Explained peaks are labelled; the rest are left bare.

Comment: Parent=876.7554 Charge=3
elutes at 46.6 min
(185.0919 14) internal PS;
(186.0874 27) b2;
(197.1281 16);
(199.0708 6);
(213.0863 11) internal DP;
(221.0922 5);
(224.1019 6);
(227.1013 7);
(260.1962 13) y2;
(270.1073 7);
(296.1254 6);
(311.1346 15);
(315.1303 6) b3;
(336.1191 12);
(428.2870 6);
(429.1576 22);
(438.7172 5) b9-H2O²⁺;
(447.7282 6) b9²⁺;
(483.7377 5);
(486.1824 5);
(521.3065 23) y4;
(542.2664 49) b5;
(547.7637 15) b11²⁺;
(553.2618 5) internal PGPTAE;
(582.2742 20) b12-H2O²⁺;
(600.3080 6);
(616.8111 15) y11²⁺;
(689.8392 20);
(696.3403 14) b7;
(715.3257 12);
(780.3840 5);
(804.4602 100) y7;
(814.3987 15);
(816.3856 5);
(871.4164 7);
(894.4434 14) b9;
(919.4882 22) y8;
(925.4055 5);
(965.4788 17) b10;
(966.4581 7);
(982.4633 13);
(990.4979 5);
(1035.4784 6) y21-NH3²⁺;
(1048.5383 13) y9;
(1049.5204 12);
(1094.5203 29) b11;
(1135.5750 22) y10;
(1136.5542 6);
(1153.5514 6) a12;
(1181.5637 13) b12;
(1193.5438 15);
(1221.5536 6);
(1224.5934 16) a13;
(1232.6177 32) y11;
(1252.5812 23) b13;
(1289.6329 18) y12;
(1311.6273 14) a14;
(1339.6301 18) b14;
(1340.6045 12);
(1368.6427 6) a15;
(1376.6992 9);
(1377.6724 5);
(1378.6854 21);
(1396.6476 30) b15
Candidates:
* [Carbamidomethyl]-AGEARPGPTAESASGPSEDPSVNFLK - 70%

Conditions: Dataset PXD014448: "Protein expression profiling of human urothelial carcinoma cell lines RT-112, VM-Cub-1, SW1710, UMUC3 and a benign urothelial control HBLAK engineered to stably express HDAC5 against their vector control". Sample origin: Homo sapiens. The sample: strain: UM-UC-3; material: cultured cells; genotype: HDAC5 overexpression (lentiviral); health: urothelial carcinoma; medium: DMEM GlutaMAX with 10% fetal calf serum. Digestion enzyme: trypsin. Mass spectrometer: Q Exactive. Fragmentation method: HCD.